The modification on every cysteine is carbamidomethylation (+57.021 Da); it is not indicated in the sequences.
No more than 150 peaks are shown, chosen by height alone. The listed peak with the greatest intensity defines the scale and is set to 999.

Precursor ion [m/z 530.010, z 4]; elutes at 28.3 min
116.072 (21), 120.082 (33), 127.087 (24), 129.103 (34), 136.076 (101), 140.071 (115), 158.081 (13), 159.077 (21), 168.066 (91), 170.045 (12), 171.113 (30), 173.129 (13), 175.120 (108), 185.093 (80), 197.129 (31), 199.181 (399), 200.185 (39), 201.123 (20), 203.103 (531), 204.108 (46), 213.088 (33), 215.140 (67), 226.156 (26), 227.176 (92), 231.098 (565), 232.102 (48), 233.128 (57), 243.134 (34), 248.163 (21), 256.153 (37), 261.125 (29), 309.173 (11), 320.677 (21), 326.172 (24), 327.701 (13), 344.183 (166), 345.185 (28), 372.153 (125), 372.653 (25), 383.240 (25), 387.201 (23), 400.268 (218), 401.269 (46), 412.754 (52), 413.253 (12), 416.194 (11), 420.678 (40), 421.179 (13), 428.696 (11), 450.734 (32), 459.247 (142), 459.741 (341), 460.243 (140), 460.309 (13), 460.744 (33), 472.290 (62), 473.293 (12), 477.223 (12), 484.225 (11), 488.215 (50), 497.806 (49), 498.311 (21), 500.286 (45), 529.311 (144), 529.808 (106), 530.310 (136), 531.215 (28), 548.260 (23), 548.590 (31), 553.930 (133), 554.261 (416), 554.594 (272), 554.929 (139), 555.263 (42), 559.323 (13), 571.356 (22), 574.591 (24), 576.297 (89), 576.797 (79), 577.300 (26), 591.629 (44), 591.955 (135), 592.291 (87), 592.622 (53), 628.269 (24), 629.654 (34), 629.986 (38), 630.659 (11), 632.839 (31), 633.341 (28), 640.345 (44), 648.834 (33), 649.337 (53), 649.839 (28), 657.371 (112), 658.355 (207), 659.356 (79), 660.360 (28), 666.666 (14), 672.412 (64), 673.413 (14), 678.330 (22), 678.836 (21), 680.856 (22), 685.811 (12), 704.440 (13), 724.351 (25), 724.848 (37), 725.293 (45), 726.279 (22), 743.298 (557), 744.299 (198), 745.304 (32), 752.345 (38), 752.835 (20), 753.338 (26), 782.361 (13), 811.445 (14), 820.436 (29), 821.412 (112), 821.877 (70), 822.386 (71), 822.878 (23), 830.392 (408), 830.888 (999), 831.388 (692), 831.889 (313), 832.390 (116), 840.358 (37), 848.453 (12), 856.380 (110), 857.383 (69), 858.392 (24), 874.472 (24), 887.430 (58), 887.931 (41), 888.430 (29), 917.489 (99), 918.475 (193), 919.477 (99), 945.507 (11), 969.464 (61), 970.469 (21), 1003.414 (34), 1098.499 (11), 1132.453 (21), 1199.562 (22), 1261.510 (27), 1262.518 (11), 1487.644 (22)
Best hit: TEIIPDRDGSDPYQ[+0.9840]EPKR [0.99]
PTMs: deamidation on Q14 | Elemental formula: C90H141N25O34 | Theoretical neutral mass: 2116.0073 Da | Intensity explained: 62% | Bond coverage: 10 of 17 | Organism: Homo sapiens | Residues whose order the peaks leave open: T1-E2, R7-D11, Q14-E15, P16-K17
Matched peaks:
175.120: y1 +R
400.268: y3 +PK
658.355: y5 +Q[+0.9840]E
821.412: y6 +Y
918.475: y7 +P
459.741: y7++
724.848: y12++
782.361: y13++ +D
830.888: y14++ +P
554.261: y14+++
887.430: y15++ +I
591.955: y15+++
629.654: y16+++ +I
231.098: b2 +TE
344.183: b3 +I
1199.562: b11
383.240: y3-NH3
256.153: y4-H2O++
640.345: y5-H2O
320.677: y5-H2O++
450.734: y7-H2O++
821.877: y14-H2O++
213.088: b2-H2O
326.172: b3-H2O
203.103: a2
199.181: int(II-CO)
215.140: int(EI-CO)
226.156: int(PK)
227.176: int(II)
233.128: int(PY-CO)
243.134: int(EI)
261.125: int(PY)
416.194: int(RDGS)
628.269: int(PDRDGS)
136.076: imm. Y
200.185: int(II-CO) isotope
204.108: a2 isotope
232.102: b2 isotope
345.185: b3 isotope
401.269: y3 isotope
460.243: y7++ isotope
460.744: y7++ 2nd isotope
554.594: y14+++ isotope
554.929: y14+++ 2nd isotope
555.263: y14+++ 3rd isotope
592.291: y15+++ isotope
592.622: y15+++ 2nd isotope
629.986: y16+++ isotope
659.356: y5 isotope
660.360: y5 2nd isotope
822.386: y14-H2O++ isotope
831.388: y14++ isotope
831.889: y14++ 2nd isotope
832.390: y14++ 3rd isotope
887.931: y15++ isotope
888.430: y15++ 2nd isotope
919.477: y7 isotope

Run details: Sample source (organism): Homo sapiens. The protease used was trypsin. Fragmented by HCD.